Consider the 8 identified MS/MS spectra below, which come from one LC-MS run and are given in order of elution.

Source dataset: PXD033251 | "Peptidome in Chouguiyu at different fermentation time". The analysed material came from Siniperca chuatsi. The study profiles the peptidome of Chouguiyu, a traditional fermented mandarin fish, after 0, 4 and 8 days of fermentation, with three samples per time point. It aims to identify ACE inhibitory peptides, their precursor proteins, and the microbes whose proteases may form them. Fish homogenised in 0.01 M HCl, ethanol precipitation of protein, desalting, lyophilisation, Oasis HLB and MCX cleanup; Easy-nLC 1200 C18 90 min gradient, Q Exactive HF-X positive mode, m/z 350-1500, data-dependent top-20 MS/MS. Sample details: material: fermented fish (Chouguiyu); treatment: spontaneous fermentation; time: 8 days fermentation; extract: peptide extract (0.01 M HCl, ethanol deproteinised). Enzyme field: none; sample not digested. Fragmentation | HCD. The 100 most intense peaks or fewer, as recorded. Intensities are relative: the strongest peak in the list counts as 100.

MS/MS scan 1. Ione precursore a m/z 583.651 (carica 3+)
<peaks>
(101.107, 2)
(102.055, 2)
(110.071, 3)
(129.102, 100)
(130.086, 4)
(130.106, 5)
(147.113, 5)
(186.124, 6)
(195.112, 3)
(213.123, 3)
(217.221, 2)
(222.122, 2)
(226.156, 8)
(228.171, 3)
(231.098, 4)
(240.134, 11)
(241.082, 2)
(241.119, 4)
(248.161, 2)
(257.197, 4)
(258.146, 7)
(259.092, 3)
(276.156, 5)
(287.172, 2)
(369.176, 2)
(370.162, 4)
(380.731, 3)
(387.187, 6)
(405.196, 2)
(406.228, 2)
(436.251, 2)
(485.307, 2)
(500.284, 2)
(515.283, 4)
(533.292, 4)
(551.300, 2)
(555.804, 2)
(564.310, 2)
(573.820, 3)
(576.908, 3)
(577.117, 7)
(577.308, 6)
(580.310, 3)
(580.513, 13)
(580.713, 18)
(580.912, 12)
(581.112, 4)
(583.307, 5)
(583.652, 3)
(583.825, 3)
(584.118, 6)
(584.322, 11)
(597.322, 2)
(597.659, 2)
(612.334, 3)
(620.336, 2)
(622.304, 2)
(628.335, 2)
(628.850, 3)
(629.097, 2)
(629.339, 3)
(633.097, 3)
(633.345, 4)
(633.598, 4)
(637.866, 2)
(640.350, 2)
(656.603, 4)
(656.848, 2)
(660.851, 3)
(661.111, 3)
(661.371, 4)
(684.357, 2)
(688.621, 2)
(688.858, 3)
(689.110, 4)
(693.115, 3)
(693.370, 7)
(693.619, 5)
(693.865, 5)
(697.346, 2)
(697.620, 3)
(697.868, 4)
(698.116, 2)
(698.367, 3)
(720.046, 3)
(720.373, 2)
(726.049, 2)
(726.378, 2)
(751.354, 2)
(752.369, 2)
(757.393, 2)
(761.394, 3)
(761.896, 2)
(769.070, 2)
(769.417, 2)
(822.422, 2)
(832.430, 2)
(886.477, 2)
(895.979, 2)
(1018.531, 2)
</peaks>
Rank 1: VKKEGGKATVETDTGKT
Chance of being right: 90%
PTMs: none
Monoisotopic mass: 1747.9316 Da
Bonds covered: 7 of 16
Precursor neutral mass: 1747.931 Da
Order not fixed by the main ion series: V1-K2, G5-V10, T12-D13, T14-G15, K16-T17
Labelled peaks: 101.107 -> immonium K, 102.055 -> y1-H2O, 228.171 -> b2, 248.161 -> y2, 287.172 -> y3-H2O, 406.228 -> y4, 485.307 -> b4, 555.804 -> b11-NH3(2+), 583.652 -> precursor(3+), 622.304 -> y6, 697.346 -> y14(2+), 751.354 -> y7, 761.394 -> y15(2+), 761.896 -> y15(2+) isotope

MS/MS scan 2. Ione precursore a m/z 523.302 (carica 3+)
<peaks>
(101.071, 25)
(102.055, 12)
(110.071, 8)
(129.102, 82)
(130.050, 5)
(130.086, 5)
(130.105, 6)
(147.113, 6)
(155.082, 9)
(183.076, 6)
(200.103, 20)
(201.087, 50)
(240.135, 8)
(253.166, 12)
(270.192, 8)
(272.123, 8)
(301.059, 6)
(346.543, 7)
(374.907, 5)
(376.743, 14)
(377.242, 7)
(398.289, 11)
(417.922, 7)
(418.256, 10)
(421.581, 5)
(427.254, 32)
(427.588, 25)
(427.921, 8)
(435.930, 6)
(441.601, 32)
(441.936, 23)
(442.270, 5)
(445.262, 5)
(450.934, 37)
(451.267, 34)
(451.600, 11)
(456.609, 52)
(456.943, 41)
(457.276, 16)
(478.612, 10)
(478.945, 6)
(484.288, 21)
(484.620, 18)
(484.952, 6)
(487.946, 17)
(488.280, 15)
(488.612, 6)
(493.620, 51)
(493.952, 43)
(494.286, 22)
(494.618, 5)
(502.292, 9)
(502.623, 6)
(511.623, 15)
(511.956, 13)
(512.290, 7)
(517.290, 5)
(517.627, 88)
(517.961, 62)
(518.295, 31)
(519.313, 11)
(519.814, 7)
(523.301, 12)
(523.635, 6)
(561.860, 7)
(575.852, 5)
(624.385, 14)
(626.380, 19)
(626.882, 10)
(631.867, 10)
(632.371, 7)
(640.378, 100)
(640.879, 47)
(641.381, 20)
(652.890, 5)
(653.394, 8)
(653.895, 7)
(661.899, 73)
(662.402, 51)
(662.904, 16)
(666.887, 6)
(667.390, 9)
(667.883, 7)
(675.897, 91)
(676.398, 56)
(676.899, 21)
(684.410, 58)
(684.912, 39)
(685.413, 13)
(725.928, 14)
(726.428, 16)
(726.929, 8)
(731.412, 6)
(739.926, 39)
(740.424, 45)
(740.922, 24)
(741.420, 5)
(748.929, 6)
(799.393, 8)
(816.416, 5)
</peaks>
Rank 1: LRKPEKERIEAQA
Chance of being right: 99%
PTMs: none
Monoisotopic mass: 1566.8842 Da
Bonds covered: 9 of 12
Precursor neutral mass: 1566.884 Da
Order not fixed by the main ion series: L1-R2, P4-E5, E7-R8
Labelled peaks: 101.071 -> immonium Q, 102.055 -> immonium E, 200.103 -> y2-H2O, 201.087 -> y2-NH3, 253.166 -> b2-NH3, 270.192 -> b2, 272.123 -> y3-NH3, 376.743 -> b6(2+), 377.242 -> b6(2+) isotope, 398.289 -> b3, 517.627 -> precursor-NH3(3+), 517.961 -> precursor-NH3(3+) isotope, 518.295 -> precursor-NH3(3+) 2nd isotope, 519.313 -> b8(2+), 519.814 -> b8(2+) isotope, 523.301 -> precursor(3+), 523.635 -> precursor(3+) isotope, 575.852 -> b9(2+), 624.385 -> b5, 631.867 -> b10-NH3(2+), 632.371 -> b10-NH3(2+) isotope, 640.378 -> b10(2+), 640.879 -> b10(2+) isotope, 641.381 -> b10(2+) 2nd isotope, 666.887 -> b11-H2O(2+), 667.390 -> b11-NH3(2+), 675.897 -> b11(2+), 676.398 -> b11(2+) isotope, 676.899 -> b11(2+) 2nd isotope, 731.412 -> b12-NH3(2+), 739.926 -> b12(2+), 740.424 -> b12(2+) isotope, 740.922 -> b12(2+) 2nd isotope, 741.420 -> b12(2+) 3rd isotope, 799.393 -> y7-NH3, 816.416 -> y7

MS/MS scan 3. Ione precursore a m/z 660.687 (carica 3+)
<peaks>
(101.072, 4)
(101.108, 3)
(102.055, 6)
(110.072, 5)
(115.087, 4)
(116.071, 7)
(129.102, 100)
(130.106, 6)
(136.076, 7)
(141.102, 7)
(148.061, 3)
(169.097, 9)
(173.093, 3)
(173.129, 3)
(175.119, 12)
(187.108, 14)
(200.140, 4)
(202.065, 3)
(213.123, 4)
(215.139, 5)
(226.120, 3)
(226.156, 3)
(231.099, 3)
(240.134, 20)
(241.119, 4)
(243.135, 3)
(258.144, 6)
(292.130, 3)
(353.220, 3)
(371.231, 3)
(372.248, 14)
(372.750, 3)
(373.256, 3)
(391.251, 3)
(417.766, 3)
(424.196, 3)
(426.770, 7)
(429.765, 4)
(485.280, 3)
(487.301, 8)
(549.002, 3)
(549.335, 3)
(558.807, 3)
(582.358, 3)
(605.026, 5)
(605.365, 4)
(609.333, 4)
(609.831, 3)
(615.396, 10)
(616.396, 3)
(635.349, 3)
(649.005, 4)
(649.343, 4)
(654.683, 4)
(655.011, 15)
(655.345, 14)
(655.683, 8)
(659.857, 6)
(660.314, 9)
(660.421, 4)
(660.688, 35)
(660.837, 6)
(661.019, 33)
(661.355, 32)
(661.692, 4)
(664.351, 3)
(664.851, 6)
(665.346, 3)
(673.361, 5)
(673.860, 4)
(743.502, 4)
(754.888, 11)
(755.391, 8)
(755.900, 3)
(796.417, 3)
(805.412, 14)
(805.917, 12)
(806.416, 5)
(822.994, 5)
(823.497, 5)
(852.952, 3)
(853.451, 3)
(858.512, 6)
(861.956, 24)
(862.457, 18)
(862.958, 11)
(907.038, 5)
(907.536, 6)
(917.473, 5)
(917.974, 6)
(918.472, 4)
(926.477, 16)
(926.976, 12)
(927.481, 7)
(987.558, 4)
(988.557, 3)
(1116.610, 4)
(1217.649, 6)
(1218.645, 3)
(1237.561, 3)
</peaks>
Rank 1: KELTYQTEEDKKNVVR
Chance of being right: 99%
PTMs: none
Monoisotopic mass: 1979.0324 Da
Bonds covered: 14 of 15
Precursor neutral mass: 1979.039 Da
Order not fixed by the main ion series: none
Labelled peaks: 101.072 -> immonium Q, 101.108 -> a1, 102.055 -> immonium E, 136.076 -> immonium Y, 175.119 -> y1, 215.139 -> LT internal, 231.099 -> TE internal, 240.134 -> b2-H2O, 241.119 -> b2-NH3, 243.135 -> EL internal, 258.144 -> b2, 292.130 -> YQ internal, 353.220 -> b3-H2O, 371.231 -> b3, 372.248 -> y6(2+), 372.750 -> y6(2+) isotope, 373.256 -> y3, 429.765 -> y7(2+), 485.280 -> y8-H2O(2+), 487.301 -> y4, 558.807 -> y9(2+), 609.333 -> y10(2+), 609.831 -> y10(2+) isotope, 615.396 -> y5, 616.396 -> y5 isotope, 635.349 -> b5, 654.683 -> precursor-H2O(3+), 655.011 -> precursor-NH3(3+), 655.345 -> precursor-NH3(3+) isotope, 655.683 -> precursor-NH3(3+) 2nd isotope, 660.688 -> precursor(3+), 661.019 -> precursor(3+) isotope, 661.355 -> precursor(3+) 2nd isotope, 661.692 -> precursor(3+) 3rd isotope, 664.351 -> y11-H2O(2+), 664.851 -> y11-NH3(2+), 673.361 -> y11(2+), 673.860 -> y11(2+) isotope, 743.502 -> y6, 754.888 -> y12(2+), 755.391 -> y12(2+) isotope, 796.417 -> y13-H2O(2+), 805.412 -> y13(2+), 805.917 -> y13(2+) isotope, 806.416 -> y13(2+) 2nd isotope, 852.952 -> y14-H2O(2+), 853.451 -> y14-H2O(2+) isotope, 858.512 -> y7, 861.956 -> y14(2+), 862.457 -> y14(2+) isotope, 862.958 -> y14(2+) 2nd isotope, 917.473 -> y15-H2O(2+), 917.974 -> y15-NH3(2+), 918.472 -> y15-NH3(2+) isotope, 926.477 -> y15(2+), 926.976 -> y15(2+) isotope, 927.481 -> y15(2+) 2nd isotope, 987.558 -> y8, 988.557 -> y8 isotope, 1116.610 -> y9, 1217.649 -> y10, 1218.645 -> y10 isotope, 1237.561 -> b10

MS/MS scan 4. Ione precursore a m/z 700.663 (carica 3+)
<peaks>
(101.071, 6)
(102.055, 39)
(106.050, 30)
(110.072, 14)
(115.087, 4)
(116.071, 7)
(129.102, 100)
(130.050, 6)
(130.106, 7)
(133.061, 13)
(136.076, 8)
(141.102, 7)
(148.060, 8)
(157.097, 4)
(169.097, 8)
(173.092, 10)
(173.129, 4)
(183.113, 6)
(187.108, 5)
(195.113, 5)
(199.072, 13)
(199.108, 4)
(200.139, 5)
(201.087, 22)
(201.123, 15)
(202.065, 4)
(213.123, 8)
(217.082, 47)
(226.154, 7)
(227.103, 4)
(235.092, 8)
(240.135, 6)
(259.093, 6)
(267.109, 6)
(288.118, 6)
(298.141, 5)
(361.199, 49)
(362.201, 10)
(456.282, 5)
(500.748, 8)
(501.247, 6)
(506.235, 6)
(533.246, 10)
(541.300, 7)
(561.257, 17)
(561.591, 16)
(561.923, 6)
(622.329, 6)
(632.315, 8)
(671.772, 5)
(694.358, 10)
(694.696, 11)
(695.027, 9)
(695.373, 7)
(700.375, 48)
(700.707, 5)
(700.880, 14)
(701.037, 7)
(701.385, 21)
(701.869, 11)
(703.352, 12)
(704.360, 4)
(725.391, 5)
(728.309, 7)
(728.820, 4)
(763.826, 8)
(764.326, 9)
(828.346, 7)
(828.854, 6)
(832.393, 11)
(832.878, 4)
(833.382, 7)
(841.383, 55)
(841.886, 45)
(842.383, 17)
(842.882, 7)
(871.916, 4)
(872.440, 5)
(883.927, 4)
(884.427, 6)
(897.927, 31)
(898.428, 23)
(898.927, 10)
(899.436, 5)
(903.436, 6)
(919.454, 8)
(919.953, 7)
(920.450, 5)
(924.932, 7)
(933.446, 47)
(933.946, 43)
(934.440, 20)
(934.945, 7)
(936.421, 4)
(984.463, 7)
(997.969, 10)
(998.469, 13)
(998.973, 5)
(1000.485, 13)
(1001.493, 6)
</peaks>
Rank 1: KVQHEMEEAQERADIAES
Chance of being right: 99%
PTMs: none
Monoisotopic mass: 2098.9589 Da
Bonds covered: 6 of 17
Precursor neutral mass: 2098.967 Da
Order not fixed by the main ion series: K1-E5, M6-E8, A9-D14
Labelled peaks: 101.071 -> immonium Q, 102.055 -> immonium E, 106.050 -> y1, 110.072 -> immonium H, 217.082 -> y2-H2O, 235.092 -> y2, 288.118 -> y3-H2O, 506.235 -> b8(2+), 622.329 -> b5, 832.878 -> b14-NH3(2+), 833.382 -> b14-NH3(2+) isotope, 841.383 -> b14(2+), 841.886 -> b14(2+) isotope, 842.383 -> b14(2+) 2nd isotope, 842.882 -> b14(2+) 3rd isotope, 897.927 -> b15(2+), 898.428 -> b15(2+) isotope, 898.927 -> b15(2+) 2nd isotope, 899.436 -> b15(2+) 3rd isotope, 924.932 -> b16-NH3(2+), 933.446 -> b16(2+), 933.946 -> b16(2+) isotope, 934.440 -> b16(2+) 2nd isotope, 934.945 -> b16(2+) 3rd isotope, 997.969 -> b17(2+), 998.469 -> b17(2+) isotope, 998.973 -> b17(2+) 2nd isotope

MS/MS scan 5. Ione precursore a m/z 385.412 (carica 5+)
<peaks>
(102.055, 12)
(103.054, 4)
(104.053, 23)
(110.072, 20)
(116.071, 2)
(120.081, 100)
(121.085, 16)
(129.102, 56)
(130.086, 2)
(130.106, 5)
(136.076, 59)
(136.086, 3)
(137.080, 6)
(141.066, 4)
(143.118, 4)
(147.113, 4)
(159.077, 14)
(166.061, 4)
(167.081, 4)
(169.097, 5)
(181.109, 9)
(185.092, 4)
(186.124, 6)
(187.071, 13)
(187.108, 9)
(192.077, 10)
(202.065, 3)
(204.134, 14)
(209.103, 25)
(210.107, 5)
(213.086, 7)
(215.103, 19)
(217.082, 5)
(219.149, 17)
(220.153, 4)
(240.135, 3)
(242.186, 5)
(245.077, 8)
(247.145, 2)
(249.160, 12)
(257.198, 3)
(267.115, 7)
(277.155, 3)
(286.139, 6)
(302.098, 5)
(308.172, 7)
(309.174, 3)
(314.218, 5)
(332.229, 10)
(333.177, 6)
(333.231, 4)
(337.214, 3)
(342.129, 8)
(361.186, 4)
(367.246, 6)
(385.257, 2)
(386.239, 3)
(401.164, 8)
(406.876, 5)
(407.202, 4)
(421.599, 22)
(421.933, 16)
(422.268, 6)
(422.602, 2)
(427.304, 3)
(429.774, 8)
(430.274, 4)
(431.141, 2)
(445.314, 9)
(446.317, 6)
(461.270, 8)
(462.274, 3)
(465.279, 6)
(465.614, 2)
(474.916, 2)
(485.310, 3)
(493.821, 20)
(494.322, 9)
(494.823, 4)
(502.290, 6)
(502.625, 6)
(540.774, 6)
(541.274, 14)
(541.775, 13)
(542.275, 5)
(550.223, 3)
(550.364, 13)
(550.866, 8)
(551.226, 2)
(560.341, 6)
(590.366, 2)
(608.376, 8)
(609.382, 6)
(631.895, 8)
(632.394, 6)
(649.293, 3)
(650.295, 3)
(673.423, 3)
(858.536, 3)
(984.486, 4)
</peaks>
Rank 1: VDADEMYLKGKLVKKEG
Chance of being right: 99%
PTMs: none
Monoisotopic mass: 1922.0183 Da
Bonds covered: 12 of 16
Precursor neutral mass: 1922.024 Da
Order not fixed by the main ion series: V1-D2, G10-K11, K15-G17
Labelled peaks: 102.055 -> immonium E, 104.053 -> immonium M, 136.076 -> immonium Y, 137.080 -> immonium Y isotope, 187.071 -> y2-H2O, 187.108 -> a2, 215.103 -> b2, 286.139 -> b3, 302.098 -> DAD internal, 314.218 -> KGK internal, 333.177 -> y3, 337.214 -> y6(2+), 367.246 -> y10(3+), 386.239 -> KKE internal, 401.164 -> b4, 421.599 -> y11(3+), 421.933 -> y11(3+) isotope, 422.268 -> y11(3+) 2nd isotope, 422.602 -> y11(3+) 3rd isotope, 427.304 -> LKGK internal, 429.774 -> y8(2+), 430.274 -> y8(2+) isotope, 431.141 -> DADE internal, 461.270 -> y4, 462.274 -> YLKG internal, 465.279 -> y12(3+), 465.614 -> y12(3+) isotope, 485.310 -> y9-NH3(2+), 493.821 -> y9(2+), 494.322 -> y9(2+) isotope, 494.823 -> y9(2+) 2nd isotope, 550.364 -> y10(2+), 550.866 -> y10(2+) isotope, 560.341 -> y5, 631.895 -> y11(2+), 632.394 -> y11(2+) isotope, 673.423 -> y6, 858.536 -> y8

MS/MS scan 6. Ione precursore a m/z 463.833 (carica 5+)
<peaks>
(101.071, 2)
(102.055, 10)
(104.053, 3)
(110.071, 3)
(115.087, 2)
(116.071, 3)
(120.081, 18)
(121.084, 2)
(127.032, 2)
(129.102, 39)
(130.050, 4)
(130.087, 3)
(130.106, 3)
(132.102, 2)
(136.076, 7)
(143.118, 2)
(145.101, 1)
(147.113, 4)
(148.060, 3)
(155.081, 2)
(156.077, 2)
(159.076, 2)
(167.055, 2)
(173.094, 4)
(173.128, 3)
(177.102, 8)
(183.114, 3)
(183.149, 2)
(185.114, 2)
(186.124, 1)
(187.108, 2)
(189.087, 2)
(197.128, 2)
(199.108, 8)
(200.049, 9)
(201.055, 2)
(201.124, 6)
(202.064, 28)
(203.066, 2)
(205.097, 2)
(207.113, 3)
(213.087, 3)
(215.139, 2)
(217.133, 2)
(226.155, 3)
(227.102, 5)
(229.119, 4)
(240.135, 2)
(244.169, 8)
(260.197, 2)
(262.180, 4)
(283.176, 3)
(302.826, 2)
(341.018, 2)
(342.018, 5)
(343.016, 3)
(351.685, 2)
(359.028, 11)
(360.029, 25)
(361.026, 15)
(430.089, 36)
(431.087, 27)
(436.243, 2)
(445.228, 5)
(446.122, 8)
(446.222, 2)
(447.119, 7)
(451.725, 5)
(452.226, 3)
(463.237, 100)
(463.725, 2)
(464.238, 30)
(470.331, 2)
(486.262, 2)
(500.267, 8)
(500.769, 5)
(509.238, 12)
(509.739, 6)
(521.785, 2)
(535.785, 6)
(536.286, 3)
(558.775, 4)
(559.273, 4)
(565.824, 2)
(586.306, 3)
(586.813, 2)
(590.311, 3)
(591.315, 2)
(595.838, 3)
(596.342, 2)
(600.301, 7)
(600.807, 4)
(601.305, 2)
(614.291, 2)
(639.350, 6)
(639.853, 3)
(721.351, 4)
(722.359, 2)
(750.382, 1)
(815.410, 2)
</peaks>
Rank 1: ESRVRELEAEVDAEQRRGAD
Chance of being right: 90%
PTMs: none
Monoisotopic mass: 2314.1262 Da
Bonds covered: 6 of 19
Precursor neutral mass: 2314.129 Da
Order not fixed by the main ion series: E1-E8, A13-E14, Q15-D20
Labelled peaks: 101.071 -> immonium Q, 102.055 -> a1, 189.087 -> a2, 351.685 -> y6(2+), 451.725 -> y8(2+), 452.226 -> y8(2+) isotope, 500.267 -> b8(2+), 500.769 -> b8(2+) isotope, 509.238 -> y9(2+), 509.739 -> y9(2+) isotope, 535.785 -> b9(2+), 536.286 -> b9(2+) isotope, 558.775 -> y10(2+), 559.273 -> y10(2+) isotope, 600.301 -> b10(2+), 600.807 -> b10(2+) isotope, 601.305 -> b10(2+) 2nd isotope, 614.291 -> y11-H2O(2+)

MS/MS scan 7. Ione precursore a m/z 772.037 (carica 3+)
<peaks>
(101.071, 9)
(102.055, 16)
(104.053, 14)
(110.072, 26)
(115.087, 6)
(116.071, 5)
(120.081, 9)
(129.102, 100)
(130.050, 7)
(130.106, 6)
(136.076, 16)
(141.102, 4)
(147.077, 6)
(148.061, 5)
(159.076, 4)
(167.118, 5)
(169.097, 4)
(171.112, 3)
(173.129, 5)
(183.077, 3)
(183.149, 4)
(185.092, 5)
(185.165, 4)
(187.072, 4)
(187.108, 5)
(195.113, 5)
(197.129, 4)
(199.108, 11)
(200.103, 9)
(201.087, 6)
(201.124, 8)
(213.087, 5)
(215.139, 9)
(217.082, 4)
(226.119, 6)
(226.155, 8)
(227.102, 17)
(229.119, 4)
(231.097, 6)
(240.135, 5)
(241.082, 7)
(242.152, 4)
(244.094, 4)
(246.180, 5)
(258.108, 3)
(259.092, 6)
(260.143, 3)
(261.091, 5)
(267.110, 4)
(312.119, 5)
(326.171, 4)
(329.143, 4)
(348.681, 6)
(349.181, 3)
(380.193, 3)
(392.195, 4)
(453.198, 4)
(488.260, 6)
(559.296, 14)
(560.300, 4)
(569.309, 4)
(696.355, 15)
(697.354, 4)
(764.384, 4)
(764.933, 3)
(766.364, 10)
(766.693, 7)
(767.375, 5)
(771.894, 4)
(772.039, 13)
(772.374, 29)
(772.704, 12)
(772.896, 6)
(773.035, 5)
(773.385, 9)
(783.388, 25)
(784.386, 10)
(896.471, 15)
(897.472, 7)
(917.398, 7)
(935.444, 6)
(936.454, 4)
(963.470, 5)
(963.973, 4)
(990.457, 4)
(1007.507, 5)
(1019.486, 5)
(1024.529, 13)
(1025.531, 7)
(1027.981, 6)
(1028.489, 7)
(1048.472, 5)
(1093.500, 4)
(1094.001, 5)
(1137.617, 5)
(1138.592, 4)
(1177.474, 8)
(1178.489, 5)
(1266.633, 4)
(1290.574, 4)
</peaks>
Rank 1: KMEGDLNEMEIQLSHANRQA
Chance of being right: 99%
PTMs: none
Monoisotopic mass: 2313.0842 Da
Bonds covered: 11 of 19
Precursor neutral mass: 2313.089 Da
Order not fixed by the main ion series: G4-E8, M9-E10, N17-A20
Labelled peaks: 101.071 -> immonium Q, 102.055 -> immonium E, 104.053 -> immonium M, 110.072 -> immonium H, 200.103 -> y2-H2O, 201.087 -> y2-NH3, 260.143 -> b2, 348.681 -> y6(2+), 349.181 -> y6(2+) isotope, 392.195 -> y7(2+), 488.260 -> y4, 559.296 -> y5, 560.300 -> y5 isotope, 569.309 -> y10(2+), 696.355 -> y6, 697.354 -> y6 isotope, 766.364 -> b13(2+), 772.039 -> precursor(3+), 772.374 -> precursor(3+) isotope, 772.704 -> precursor(3+) 2nd isotope, 773.035 -> precursor(3+) 3rd isotope, 783.388 -> y7, 784.386 -> y7 isotope, 896.471 -> y8, 897.472 -> y8 isotope, 917.398 -> b8, 963.470 -> y17(2+), 963.973 -> y17(2+) isotope, 1007.507 -> y9-NH3, 1024.529 -> y9, 1025.531 -> y9 isotope, 1027.981 -> y18(2+), 1028.489 -> y18(2+) isotope, 1093.500 -> y19(2+), 1094.001 -> y19(2+) isotope, 1137.617 -> y10, 1177.474 -> b10, 1290.574 -> b11

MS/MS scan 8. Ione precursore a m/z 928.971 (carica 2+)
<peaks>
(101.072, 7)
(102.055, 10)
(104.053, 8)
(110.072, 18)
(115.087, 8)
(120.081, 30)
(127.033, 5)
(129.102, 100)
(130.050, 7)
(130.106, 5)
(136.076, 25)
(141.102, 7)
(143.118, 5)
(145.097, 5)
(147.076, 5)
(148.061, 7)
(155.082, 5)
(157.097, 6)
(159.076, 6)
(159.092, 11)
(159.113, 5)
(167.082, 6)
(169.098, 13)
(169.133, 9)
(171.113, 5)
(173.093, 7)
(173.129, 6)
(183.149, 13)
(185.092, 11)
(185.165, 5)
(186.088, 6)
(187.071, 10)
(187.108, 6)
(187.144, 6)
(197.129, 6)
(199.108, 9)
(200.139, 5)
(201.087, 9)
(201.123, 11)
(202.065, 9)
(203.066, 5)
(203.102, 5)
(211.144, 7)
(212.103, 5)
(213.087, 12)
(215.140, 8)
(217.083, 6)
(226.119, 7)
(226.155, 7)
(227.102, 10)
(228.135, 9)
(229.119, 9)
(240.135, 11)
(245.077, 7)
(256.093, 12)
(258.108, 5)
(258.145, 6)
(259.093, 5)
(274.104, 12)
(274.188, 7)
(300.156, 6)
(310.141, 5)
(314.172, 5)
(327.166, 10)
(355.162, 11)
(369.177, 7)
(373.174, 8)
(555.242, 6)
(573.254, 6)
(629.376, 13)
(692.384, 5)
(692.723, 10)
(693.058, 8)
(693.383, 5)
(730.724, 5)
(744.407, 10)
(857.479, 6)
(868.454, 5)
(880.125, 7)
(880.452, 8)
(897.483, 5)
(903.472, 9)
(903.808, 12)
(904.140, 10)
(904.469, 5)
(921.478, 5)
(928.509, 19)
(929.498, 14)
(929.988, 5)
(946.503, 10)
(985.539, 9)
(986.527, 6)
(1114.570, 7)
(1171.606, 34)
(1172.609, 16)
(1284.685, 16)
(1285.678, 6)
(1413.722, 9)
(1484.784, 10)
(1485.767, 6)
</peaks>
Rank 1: ADSVAELGEQIDNLQRV
Chance of being right: 99%
PTMs: none
Monoisotopic mass: 1855.9276 Da
Bonds covered: 12 of 16
Precursor neutral mass: 1855.927 Da
Order not fixed by the main ion series: A1-D2, N13-Q15, R16-V17
Labelled peaks: 101.072 -> immonium Q, 102.055 -> immonium E, 159.076 -> a2, 187.071 -> b2, 240.135 -> SVA-H2O internal, 256.093 -> b3-H2O, 258.145 -> SVA internal, 274.104 -> b3, 274.188 -> y2, 300.156 -> VAE internal, 314.172 -> AEL internal, 355.162 -> b4-H2O, 373.174 -> b4, 555.242 -> b6-H2O, 573.254 -> b6, 629.376 -> y5, 744.407 -> y6, 857.479 -> y7, 985.539 -> y8, 1114.570 -> y9, 1171.606 -> y10, 1172.609 -> y10 isotope, 1284.685 -> y11, 1285.678 -> y11 isotope, 1413.722 -> y12, 1484.784 -> y13